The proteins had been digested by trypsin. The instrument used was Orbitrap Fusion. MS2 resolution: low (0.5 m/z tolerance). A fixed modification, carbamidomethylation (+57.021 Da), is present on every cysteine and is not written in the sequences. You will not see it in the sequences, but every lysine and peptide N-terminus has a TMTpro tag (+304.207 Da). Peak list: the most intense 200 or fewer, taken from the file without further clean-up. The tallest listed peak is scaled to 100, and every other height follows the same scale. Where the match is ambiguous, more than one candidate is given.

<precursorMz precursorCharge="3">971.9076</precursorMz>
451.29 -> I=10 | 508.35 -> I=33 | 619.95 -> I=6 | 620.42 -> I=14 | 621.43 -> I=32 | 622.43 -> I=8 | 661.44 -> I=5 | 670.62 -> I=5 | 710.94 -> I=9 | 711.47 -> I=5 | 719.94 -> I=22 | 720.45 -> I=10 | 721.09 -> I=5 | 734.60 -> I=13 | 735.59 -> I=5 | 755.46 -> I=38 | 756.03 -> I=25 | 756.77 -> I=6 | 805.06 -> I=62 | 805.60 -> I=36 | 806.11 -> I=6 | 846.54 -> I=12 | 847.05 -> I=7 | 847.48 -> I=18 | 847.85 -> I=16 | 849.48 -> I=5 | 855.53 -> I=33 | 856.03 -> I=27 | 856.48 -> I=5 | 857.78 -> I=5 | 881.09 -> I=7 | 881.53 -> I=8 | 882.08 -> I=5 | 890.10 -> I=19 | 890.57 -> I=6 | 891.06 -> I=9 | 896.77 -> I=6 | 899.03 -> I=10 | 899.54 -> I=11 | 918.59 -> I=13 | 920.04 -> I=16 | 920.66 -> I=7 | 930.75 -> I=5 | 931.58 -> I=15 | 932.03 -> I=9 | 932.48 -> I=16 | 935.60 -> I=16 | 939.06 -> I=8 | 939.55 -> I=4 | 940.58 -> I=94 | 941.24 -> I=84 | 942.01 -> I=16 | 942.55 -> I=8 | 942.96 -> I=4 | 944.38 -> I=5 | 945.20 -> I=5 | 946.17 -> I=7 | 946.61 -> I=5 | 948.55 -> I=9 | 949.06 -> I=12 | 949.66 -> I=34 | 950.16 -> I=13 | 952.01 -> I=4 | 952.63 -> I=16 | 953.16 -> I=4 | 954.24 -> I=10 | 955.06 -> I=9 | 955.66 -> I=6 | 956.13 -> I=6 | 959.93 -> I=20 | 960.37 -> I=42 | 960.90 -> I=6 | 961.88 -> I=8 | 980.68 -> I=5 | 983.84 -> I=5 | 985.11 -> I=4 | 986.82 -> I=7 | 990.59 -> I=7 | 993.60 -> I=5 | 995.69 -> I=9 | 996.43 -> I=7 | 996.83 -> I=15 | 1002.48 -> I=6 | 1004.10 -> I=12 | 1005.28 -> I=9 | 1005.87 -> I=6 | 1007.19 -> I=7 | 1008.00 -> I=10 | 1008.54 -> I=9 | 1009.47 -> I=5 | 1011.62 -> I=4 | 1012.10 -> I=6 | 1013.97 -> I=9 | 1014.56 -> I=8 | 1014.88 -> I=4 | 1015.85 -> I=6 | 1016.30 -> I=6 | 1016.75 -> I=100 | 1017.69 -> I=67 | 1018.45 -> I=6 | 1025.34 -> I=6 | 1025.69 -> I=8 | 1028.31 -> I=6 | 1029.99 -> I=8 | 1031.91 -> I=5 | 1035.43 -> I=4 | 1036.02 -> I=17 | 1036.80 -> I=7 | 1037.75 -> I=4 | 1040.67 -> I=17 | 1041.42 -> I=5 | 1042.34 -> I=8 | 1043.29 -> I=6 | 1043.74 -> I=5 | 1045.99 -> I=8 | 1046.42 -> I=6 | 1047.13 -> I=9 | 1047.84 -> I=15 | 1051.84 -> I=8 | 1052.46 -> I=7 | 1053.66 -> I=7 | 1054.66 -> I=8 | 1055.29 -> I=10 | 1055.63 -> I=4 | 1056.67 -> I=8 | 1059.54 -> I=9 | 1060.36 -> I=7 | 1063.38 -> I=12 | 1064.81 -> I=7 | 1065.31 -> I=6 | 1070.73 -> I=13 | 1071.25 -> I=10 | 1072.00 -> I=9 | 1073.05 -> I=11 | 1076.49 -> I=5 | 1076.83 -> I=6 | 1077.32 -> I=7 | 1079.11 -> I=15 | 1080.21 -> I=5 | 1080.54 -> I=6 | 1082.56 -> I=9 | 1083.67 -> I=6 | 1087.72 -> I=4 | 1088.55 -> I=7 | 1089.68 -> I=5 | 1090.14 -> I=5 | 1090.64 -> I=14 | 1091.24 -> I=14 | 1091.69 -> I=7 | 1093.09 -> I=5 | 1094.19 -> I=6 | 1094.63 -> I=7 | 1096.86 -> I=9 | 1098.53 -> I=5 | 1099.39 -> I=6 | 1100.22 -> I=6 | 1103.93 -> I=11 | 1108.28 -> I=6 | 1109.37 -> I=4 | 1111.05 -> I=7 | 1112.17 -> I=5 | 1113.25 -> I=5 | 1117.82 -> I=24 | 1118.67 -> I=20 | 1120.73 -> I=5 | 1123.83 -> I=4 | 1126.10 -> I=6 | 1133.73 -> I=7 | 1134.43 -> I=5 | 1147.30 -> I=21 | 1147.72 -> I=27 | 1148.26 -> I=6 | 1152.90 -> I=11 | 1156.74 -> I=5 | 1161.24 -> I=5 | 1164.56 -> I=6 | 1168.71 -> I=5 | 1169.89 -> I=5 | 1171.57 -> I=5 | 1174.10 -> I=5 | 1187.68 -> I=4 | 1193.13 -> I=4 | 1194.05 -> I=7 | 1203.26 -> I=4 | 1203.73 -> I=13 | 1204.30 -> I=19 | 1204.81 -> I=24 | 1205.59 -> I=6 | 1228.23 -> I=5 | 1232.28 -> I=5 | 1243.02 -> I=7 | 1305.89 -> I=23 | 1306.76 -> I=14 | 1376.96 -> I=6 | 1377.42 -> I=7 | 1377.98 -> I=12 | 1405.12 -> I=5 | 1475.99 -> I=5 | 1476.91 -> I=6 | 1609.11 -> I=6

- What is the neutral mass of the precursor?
  2912.701 Da, obtained as 3 × (m/z − 1.00728).

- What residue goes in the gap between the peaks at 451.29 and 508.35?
  That is a gap of 57.06, so it matches glycine (G) (residue mass 57.02).

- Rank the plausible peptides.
  ESGKEVTVAVTSTPNAILGK
Match probability: 99%

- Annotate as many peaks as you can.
  1016.75: y7
940.58: b13-H2O^2
1017.69: y7 iso1
805.06: b10^2
755.46: b9^2
805.60: y5
949.66: b13^2
855.53: b11^2
508.35: y2
621.43: y3
1117.82: y8
1204.81: y9
1305.89: y10
719.94: b8^2
1147.30: b17^2
1118.67: y8 iso1
952.63: y16^2
1306.76: y10 iso1
1090.64: b16^2
1203.73: b18^2
734.60: y4
1055.29: b15^2
451.29: y1
899.03: b12^2
622.43: y3 iso1
1609.11: b10
1476.91: y12 iso1
735.59: y4 iso1
1475.99: y12

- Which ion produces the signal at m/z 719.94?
  m/z 719.94 is assigned as b8^2, that is, the first 8 residues (ESGKEVTV), charge 2+.

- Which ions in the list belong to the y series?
  y1, y2, y3, y4, y5, y7, y8, y9, y10, y12 and y16.